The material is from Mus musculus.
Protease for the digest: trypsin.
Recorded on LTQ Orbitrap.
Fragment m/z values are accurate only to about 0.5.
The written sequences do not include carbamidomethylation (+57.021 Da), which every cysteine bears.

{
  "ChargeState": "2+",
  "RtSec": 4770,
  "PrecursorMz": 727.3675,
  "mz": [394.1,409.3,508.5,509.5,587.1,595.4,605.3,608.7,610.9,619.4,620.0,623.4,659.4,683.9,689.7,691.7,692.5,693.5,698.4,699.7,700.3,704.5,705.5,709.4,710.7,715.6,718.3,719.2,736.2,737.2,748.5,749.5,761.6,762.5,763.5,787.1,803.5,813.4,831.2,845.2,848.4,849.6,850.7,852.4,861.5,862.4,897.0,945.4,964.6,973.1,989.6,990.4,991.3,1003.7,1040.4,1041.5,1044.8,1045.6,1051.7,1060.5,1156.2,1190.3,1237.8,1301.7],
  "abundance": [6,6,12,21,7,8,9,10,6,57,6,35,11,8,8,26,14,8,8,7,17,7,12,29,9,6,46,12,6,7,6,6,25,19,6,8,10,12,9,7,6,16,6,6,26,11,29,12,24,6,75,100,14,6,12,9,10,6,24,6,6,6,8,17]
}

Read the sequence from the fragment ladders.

Since the precursor at m/z 727.3675 has charge 2+, its neutral mass is 1452.720 Da.

For the y series, read from the C-terminus and start from water plus a proton (19.018):
y 623.4: +604.4 = an unassigned stretch
y 849.6: +226.2 = tentatively E + P, or L/I + L/I, order unknown
y 964.6: +115.0 = D
y 1051.7: +87.1 = S
y 1237.8: +186.1 = W
Whole peptide (MH+) minus the last y ion: 215.9 = tentatively D + T, or E + S, order unknown

b series (read from the N-terminus; start 1.007, a proton):
b 605.3: +604.3 = an unassigned stretch
b 945.4: +340.1 = an unassigned stretch
b 1060.5: +115.1 = D
b 1301.7: +241.2 = tentatively K/Q + L/I, order unknown
End of the b ladder to MH+ - H2O: 134.0 = an unassigned stretch

Given the precursor mass, the b ion at 945.4 and the y ion at 623.4 break bonds that are 114.1 apart: N

These singly charged ions give only part of the sequence: (215.9 Da)WSD(226.2 Da)ND(241.2 Da)(134.0 Da).

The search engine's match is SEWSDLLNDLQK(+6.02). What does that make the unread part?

215.9 Da is SE, whose residues add up to 216.075.
226.2 Da is LL, whose residues add up to 226.168.
241.2 Da is LQ, whose residues add up to 241.143.
134.0 Da is K(+6.02), whose residues add up to 134.115.
The whole peptide comes to 1452.719 Da, against 1452.720 measured.

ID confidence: 0.99
Explained peaks:
b5-H2O	587.1
b5	605.3
y10++	619.4
y5	623.4
y11++	683.9
b6-H2O	700.3
b7-H2O	813.4
y7	849.6
y7 13C	850.7
b8	945.4
y8	964.6
y9	1051.7
b9	1060.5
y10	1237.8
b11	1301.7